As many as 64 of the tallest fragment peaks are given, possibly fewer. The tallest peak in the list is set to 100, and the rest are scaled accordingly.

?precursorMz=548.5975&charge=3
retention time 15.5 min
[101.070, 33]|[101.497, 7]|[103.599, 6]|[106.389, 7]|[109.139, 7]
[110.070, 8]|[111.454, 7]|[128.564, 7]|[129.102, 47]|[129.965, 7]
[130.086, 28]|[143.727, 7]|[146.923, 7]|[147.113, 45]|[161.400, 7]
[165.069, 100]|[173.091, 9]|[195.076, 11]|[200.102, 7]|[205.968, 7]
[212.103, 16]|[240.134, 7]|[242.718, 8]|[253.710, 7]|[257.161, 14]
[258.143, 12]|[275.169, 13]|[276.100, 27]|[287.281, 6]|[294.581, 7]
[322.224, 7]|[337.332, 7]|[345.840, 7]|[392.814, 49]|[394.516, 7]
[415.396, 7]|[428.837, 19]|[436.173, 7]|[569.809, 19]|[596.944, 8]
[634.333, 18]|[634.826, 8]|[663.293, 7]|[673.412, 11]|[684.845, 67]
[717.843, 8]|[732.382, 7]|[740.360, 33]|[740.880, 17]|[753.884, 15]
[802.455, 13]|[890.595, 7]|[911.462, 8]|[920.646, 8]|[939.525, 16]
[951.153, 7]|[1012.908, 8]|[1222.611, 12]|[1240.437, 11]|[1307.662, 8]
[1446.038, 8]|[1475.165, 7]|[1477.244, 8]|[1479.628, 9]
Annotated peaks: imm(Q) = 101.070; imm(H) = 110.070; y1-H2O = 129.102; y1-NH3 = 130.086; y1 = 147.113; b2-CH4SO = 212.103; y2-H2O = 257.161; y2-NH3 = 258.143; y2 = 275.169; b2 = 276.100; y9²⁺ = 569.809; y10²⁺ = 634.333; y5 = 673.412; y11²⁺ = 684.845; y12-NH3²⁺ = 740.360; y6 = 802.455; y7 = 939.525
Sequence: M[+15.9949]QTEAQHERELQK
Reliability: near certain, 99%
Formula: C66H110N22O25S
Theoretical neutral mass: 1642.7733 Da
Source protein: Serine/threonine-protein kinase TAO3 (TAOK3, Q9H2K8)
Residues: 818-830
Residues the ladder does not order: M1-Q2, A5-Q6, R9-L11

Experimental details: Sample organism: Homo sapiens. Proteins were digested with trypsin. Fragmented using HCD.